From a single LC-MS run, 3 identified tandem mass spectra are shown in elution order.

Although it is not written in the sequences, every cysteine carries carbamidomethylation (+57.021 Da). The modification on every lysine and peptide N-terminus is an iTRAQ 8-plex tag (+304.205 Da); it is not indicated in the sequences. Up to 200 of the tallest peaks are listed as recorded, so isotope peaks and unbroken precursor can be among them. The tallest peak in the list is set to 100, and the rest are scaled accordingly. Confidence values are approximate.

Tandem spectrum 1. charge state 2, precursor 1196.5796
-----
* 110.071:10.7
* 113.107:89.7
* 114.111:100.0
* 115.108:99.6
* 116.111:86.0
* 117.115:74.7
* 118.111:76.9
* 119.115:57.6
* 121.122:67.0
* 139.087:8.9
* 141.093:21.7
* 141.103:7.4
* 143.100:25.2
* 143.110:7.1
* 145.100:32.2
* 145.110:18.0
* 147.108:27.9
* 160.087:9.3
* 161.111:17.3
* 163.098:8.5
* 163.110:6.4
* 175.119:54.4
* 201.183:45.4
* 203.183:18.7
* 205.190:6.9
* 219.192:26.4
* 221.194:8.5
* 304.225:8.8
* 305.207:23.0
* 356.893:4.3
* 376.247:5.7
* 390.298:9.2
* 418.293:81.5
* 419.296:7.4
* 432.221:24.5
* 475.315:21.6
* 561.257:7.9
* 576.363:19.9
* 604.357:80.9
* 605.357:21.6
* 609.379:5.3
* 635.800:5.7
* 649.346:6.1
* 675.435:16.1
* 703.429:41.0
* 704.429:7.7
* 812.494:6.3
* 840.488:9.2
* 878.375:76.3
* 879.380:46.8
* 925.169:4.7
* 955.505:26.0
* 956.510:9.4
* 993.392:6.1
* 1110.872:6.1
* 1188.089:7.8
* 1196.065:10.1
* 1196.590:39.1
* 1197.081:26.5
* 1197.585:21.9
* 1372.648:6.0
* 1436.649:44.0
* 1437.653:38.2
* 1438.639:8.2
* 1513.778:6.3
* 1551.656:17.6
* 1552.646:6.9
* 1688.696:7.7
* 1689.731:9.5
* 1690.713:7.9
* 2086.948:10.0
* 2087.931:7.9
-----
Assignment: LGEVHDGTAITDWMEQER with an M+1 precursor
Assignment confidence: firm
Modifications: only the fixed ones
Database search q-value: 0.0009
Source protein: Elongation factor G (fus, B0JSE1)
Explained peaks:
m/z 175.119: y1
m/z 432.221: y3
m/z 561.257: y4
m/z 878.375: y6
m/z 993.392: y7
m/z 1436.649: y12
m/z 1551.656: y13
m/z 1688.696: y14
m/z 418.293: b1
m/z 475.315: b2
m/z 604.357: b3
m/z 703.429: b4
m/z 840.488: b5
m/z 955.505: b6
m/z 649.346: b10^2+
m/z 1513.778: b12
m/z 390.298: a1
m/z 576.363: a3
m/z 110.071: Imm-H
m/z 113.107: reporter
m/z 114.111: reporter
m/z 115.108: reporter
m/z 116.111: reporter
m/z 117.115: reporter
m/z 118.111: reporter
m/z 119.115: reporter
m/z 121.122: reporter
m/z 419.296: b1 iso1
m/z 605.357: b3 iso1
m/z 704.429: b4 iso1
m/z 879.380: y6 iso1
m/z 956.510: b6 iso1
m/z 1437.653: y12 iso1
m/z 1552.646: y13 iso1

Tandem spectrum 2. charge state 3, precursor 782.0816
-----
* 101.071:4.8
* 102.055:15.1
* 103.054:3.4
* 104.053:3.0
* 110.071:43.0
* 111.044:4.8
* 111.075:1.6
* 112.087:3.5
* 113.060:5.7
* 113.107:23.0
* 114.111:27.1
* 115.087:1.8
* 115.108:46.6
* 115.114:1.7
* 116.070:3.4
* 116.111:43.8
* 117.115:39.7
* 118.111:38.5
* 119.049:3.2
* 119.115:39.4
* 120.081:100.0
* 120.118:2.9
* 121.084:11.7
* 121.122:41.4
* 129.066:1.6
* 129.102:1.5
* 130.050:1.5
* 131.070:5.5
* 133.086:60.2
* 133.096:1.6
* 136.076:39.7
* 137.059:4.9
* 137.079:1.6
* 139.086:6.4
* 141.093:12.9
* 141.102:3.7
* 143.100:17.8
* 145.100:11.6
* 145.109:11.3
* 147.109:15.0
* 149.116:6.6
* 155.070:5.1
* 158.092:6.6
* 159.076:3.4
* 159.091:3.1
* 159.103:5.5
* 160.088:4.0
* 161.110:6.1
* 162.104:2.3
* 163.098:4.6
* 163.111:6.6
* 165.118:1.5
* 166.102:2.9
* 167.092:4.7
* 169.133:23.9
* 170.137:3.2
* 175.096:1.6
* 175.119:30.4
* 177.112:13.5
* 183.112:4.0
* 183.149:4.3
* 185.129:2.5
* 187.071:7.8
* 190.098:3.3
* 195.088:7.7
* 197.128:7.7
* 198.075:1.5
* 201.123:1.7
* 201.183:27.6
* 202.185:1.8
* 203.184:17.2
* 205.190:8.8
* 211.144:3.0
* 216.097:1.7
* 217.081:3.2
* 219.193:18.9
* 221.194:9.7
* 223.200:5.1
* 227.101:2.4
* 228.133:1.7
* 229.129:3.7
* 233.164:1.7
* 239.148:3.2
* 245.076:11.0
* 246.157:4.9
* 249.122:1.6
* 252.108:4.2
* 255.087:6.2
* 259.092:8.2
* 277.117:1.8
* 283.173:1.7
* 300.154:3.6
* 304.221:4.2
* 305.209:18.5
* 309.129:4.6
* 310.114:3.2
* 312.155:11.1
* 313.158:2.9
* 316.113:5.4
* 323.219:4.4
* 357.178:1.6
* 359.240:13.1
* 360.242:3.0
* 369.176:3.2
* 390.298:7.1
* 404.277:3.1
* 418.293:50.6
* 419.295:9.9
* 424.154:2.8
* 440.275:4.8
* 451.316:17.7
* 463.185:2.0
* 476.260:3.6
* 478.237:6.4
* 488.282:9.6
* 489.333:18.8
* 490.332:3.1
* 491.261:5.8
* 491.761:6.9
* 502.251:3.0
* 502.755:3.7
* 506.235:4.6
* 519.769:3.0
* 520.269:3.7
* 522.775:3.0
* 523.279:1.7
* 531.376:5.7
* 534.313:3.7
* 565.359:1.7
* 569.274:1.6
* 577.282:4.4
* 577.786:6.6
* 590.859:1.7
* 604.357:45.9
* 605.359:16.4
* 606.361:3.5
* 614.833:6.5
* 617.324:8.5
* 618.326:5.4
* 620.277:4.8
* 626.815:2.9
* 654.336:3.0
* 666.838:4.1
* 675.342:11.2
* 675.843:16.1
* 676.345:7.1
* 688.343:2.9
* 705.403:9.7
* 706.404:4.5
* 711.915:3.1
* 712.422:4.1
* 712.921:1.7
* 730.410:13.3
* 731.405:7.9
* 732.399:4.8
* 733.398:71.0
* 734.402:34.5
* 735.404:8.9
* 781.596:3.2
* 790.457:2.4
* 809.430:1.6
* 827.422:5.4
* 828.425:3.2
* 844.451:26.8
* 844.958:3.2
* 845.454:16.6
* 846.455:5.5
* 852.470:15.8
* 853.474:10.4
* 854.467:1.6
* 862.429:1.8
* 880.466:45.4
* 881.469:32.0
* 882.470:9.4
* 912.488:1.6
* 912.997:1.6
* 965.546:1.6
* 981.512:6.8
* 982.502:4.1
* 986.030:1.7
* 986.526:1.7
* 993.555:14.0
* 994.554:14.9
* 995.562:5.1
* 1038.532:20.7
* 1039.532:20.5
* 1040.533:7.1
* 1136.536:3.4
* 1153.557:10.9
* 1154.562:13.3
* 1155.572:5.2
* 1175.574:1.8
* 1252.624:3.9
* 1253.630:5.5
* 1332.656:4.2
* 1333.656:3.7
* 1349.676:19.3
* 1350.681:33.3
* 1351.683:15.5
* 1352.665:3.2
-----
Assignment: LADEFIPVN(deam)GHNLEELAR with an M+2 precursor
Assignment confidence: good
Modifications: deamidation on N9
Source protein: Potassium-transporting ATPase ATP-binding subunit (kdpB, B0JJ96)
Explained peaks:
m/z 175.119: y1
m/z 246.157: y2
m/z 359.240: y3
m/z 488.282: y4
m/z 617.324: y5
m/z 730.410: y6
m/z 844.451: y7
m/z 981.512: y8
m/z 491.261: y8^2+
m/z 1038.532: y9
m/z 519.769: y9^2+
m/z 1153.557: y10
m/z 577.282: y10^2+
m/z 1252.624: y11
m/z 626.815: y11^2+
m/z 1349.676: y12
m/z 675.342: y12^2+
m/z 418.293: b1
m/z 489.333: b2
m/z 604.357: b3
m/z 733.398: b4
m/z 880.466: b5
m/z 993.555: b6
m/z 158.092: y1-17
m/z 229.129: y2-17
m/z 827.422: y7-17
m/z 1136.536: y10-17
m/z 1332.656: y12-17
m/z 390.298: a1
m/z 705.403: a4
m/z 852.470: a5
m/z 159.076: int. AD-28
m/z 167.092: int. GH-28
m/z 169.133: int. PV-28
m/z 183.149: int. IP-28
m/z 185.129: int. LA
m/z 187.071: int. AD
m/z 195.088: int. GH
m/z 197.128: int. PV
m/z 211.144: int. IP
m/z 217.081: int. DE-28
m/z 228.133: int. NL
m/z 245.076: int. DE
m/z 249.122: int. EF-28
m/z 252.108: int. HN
m/z 259.092: int. EE
m/z 277.117: int. EF
m/z 309.129: int. GHN
m/z 310.114: int. N(deam)GH
m/z 312.155: int. PVN(deam)
m/z 316.113: int. ADE
m/z 357.178: int. NLE
m/z 369.176: int. PVN(deam)G
m/z 424.154: int. N(deam)GHN
m/z 463.185: int. ADEF
m/z 506.235: int. PVN(deam)GH
m/z 620.277: int. PVN(deam)GHN
m/z 102.055: Imm-E
m/z 110.071: Imm-H
m/z 112.087: Imm-R-17
m/z 113.107: reporter
m/z 114.111: reporter
m/z 115.108: reporter
m/z 115.114: reporter
m/z 116.111: reporter
m/z 117.115: reporter
m/z 118.111: reporter
m/z 119.115: reporter
m/z 120.118: reporter
m/z 121.122: reporter
m/z 111.075: Imm-H iso1
m/z 170.137: int. PV-28 iso1
m/z 313.158: int. PVN(deam) iso1
m/z 360.242: y3 iso1
m/z 419.295: b1 iso1
m/z 490.332: b2 iso1
m/z 491.761: y8^2+ iso1
m/z 520.269: y9^2+ iso1
m/z 577.786: y10^2+ iso1
m/z 605.359: b3 iso1
m/z 606.361: b3 iso2
m/z 618.326: y5 iso1
m/z 675.843: y12^2+ iso1
m/z 676.345: y12^2+ iso2
m/z 706.404: a4 iso1
m/z 734.402: b4 iso1
m/z 735.404: b4 iso2
m/z 828.425: y7-17 iso1
m/z 845.454: y7 iso1
m/z 846.455: y7 iso2
m/z 853.474: a5 iso1
m/z 881.469: b5 iso1
m/z 882.470: b5 iso2
m/z 994.554: b6 iso1
m/z 995.562: b6 iso2
m/z 1039.532: y9 iso1
m/z 1040.533: y9 iso2
m/z 1154.562: y10 iso1
m/z 1155.572: y10 iso2
m/z 1253.630: y11 iso1
m/z 1333.656: y12-17 iso1
m/z 1350.681: y12 iso1
m/z 1351.683: y12 iso2

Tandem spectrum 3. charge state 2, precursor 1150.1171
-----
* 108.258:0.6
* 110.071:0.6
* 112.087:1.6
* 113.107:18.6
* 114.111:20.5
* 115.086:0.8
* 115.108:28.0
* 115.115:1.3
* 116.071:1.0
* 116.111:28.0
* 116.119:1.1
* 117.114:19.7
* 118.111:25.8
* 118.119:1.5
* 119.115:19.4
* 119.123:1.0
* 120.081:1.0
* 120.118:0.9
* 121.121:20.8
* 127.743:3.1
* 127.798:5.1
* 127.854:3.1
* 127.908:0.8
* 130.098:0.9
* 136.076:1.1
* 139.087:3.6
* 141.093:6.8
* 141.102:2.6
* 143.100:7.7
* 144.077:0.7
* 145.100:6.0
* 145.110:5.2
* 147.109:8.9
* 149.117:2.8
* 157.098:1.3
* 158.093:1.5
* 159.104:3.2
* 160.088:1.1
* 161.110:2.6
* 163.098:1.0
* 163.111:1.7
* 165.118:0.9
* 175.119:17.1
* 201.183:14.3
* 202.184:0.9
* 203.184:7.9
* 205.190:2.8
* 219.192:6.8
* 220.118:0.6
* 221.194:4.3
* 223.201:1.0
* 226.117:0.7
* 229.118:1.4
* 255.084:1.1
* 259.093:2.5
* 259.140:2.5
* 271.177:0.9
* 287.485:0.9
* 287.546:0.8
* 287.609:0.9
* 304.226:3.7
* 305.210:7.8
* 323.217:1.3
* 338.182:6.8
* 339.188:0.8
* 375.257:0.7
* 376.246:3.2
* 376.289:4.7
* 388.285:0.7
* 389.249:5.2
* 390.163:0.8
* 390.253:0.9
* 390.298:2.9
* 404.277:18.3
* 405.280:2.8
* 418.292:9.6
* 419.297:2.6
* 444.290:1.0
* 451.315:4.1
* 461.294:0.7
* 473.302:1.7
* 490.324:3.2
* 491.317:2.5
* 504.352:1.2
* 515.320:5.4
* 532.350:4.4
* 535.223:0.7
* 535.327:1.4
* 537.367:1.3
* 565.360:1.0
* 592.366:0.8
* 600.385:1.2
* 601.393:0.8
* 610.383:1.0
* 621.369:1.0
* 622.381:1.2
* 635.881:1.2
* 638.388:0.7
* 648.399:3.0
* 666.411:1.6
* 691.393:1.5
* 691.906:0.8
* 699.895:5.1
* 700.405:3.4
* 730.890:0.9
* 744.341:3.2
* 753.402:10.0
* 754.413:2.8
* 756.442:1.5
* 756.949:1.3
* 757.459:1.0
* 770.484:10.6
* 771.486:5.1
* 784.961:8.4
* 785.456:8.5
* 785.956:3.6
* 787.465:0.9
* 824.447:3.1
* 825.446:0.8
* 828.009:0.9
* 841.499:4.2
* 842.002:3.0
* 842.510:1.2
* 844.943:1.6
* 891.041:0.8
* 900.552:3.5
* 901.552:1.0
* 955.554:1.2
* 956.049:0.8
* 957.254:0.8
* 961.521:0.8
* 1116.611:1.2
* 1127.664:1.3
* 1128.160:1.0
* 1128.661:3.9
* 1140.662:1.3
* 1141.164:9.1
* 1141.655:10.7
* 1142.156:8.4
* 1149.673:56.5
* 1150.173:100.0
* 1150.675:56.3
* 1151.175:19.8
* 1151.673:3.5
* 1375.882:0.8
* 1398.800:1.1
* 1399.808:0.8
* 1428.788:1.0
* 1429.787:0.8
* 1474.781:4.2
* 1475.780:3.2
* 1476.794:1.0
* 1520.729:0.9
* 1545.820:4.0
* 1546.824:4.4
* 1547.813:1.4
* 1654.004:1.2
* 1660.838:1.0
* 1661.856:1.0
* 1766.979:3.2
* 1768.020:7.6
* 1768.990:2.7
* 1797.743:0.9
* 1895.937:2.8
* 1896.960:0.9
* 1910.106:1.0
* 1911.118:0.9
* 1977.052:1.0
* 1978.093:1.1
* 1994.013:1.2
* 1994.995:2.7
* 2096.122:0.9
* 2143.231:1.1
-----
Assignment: VSFDAPEYTVDAVGVGVLR with an M+1 precursor
Assignment confidence: firm
Modifications: only the fixed ones
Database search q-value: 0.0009
Source protein: GDP-mannose 4,6-dehydratase (gmd, B0JKM4)
Explained peaks:
m/z 175.119: y1
m/z 444.290: y4
m/z 600.385: y6
m/z 770.484: y8
m/z 1474.781: y14
m/z 1545.820: y15
m/z 1660.838: y16
m/z 404.277: b1
m/z 491.317: b2
m/z 638.388: b3
m/z 753.402: b4
m/z 824.447: b5
m/z 158.093: y1-17
m/z 271.177: y2-17
m/z 473.302: b2-18
m/z 376.289: a1
m/z 610.383: a3
m/z 390.163: int. PEY
m/z 112.087: Imm-R-17
m/z 136.076: Imm-Y
m/z 305.210: tag ion
m/z 113.107: reporter
m/z 114.111: reporter
m/z 115.108: reporter
m/z 115.115: reporter
m/z 116.111: reporter
m/z 116.119: reporter
m/z 117.114: reporter
m/z 118.111: reporter
m/z 118.119: reporter
m/z 119.115: reporter
m/z 119.123: reporter
m/z 120.118: reporter
m/z 121.121: reporter
m/z 405.280: b1 iso1
m/z 601.393: y6 iso1
m/z 771.486: y8 iso1
m/z 825.446: b5 iso1
m/z 1475.780: y14 iso1
m/z 1476.794: y14 iso2
m/z 1546.824: y15 iso1

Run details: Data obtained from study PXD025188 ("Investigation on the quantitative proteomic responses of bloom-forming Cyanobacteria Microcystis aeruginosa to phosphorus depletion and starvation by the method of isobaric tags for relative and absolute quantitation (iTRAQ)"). Source species: Microcystis aeruginosa. Recorded for this sample: strain: FACHB-905; material: cells; medium: BG-11 with varied phosphorus; time: 7 days; mixed conditions: phosphorus 5.4 mg/L (2 replicates), 0.054 mg/L (3 replicates), 0 mg/L (3 replicates); fraction: SCX fraction 10. The peptides come from proteins digested with trypsin. Which instrument and fragmentation? Q Exactive HF and HCD.